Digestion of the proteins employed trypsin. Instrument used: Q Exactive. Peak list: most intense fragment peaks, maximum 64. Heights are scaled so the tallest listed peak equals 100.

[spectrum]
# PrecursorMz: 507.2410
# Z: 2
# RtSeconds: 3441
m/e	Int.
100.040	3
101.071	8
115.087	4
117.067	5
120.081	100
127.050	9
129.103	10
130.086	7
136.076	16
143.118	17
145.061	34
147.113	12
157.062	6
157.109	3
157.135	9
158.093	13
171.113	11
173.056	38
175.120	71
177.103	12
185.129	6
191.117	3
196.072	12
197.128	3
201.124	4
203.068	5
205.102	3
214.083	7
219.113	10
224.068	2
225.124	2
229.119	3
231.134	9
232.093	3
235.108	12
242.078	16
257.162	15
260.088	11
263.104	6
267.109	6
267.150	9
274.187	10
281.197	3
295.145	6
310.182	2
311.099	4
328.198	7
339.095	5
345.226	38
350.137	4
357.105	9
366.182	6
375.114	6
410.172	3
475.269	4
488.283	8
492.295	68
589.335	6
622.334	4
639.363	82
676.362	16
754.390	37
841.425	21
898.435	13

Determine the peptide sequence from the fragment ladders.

Given a precursor m/z of 507.2410 and a charge of 2+, the neutral mass equals 1012.467 Da.

Reading from the C-terminal end, the y series starts at water plus a proton (19.018):
y1 175.120: +156.102 = R
y2 274.187: +99.067 = V
y3 345.226: +71.039 = A
y4 492.295: +147.069 = F
y5 639.363: +147.068 = F
y6 754.390: +115.027 = D
y7 841.425: +87.035 = S
y8 898.435: +57.010 = G
Taking the last y ion from MH+ leaves 115.04 = maybe D

b series, read from the N-terminus, starting from a proton (1.007):
b2 173.056: +172.049 = possibly D + G
b3 260.088: +87.032 = S
b4 375.114: +115.026 = D

Combined: [115.04 Da]GSDFFAVR. These steps give only the mass of each gap.

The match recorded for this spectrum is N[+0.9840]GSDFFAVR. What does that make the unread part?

- N[+0.9840]: calculated 115.027, observed 115.04
Calculated mass 1012.461 Da; observed 1012.467 Da.

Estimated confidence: high, 99%
Peak identities:
mz,ion
120.081,Imm-F
143.118,int(AV-CO)
145.061,a2
157.109,y1-H2O
158.093,y1-NH3
171.113,int(AV)
173.056,b2
175.120,y1
191.117,int(FA-CO)
203.068,int(SD)
219.113,int(FA)
232.093,a3
235.108,int(DF-CO)
242.078,b3-H2O
257.162,y2-NH3
260.088,b3
263.104,int(DF)
267.150,int(FF-CO)
274.187,y2
295.145,int(FF)
328.198,y3-NH3
345.226,y3
350.137,int(SDF)
357.105,b4-H2O
366.182,int(FFA)
375.114,b4
410.172,int(DFF)
475.269,y4-NH3
492.295,y4
622.334,y5-NH3
639.363,y5
754.390,y6
841.425,y7
898.435,y8